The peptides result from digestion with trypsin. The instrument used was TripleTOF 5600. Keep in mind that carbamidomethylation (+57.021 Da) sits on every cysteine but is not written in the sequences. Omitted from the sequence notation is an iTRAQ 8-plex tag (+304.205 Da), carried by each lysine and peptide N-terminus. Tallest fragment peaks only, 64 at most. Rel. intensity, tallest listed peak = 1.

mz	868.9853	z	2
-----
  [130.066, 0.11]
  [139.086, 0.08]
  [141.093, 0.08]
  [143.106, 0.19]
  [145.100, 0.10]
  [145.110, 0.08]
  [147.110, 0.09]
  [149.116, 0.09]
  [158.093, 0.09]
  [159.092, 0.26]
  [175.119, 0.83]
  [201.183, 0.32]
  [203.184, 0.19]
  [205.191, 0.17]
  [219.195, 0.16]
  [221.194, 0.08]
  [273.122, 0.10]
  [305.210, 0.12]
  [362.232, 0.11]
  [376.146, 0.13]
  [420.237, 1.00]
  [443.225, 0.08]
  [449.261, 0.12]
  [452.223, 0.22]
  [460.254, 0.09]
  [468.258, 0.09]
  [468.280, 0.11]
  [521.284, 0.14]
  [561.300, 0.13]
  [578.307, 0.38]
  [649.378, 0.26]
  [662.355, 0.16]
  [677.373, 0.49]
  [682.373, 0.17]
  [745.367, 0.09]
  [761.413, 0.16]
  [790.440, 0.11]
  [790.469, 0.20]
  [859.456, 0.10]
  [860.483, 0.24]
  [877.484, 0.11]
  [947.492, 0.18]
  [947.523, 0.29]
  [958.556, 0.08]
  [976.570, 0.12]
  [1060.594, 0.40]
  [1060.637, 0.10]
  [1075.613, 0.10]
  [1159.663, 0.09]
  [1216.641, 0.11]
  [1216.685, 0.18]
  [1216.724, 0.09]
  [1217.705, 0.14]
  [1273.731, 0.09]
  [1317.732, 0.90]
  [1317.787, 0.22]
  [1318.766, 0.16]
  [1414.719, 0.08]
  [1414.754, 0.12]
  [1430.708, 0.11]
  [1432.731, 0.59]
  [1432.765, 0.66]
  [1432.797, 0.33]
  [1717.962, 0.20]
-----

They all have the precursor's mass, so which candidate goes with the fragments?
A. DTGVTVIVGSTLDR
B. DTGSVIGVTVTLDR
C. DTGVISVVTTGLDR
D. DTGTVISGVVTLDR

C, i.e. DTGVISVVTTGLDR.

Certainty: 0.99
Fragment annotation: 158.093 y1-NH3, 175.119 y1, 273.122 y2-NH3, 305.210 tag ion, 420.237 b1, 443.225 y4-NH3, 460.254 y4, 521.284 b2, 561.300 y5, 578.307 b3, 649.378 a4, 662.355 y6, 677.373 b4, 761.413 y7, 790.469 b5, 860.483 y8, 877.484 b6, 947.523 y9, 958.556 b7-H2O, 976.570 b7, 1060.594 y10, 1075.613 b8, 1159.663 y11, 1216.685 y12, 1317.732 y13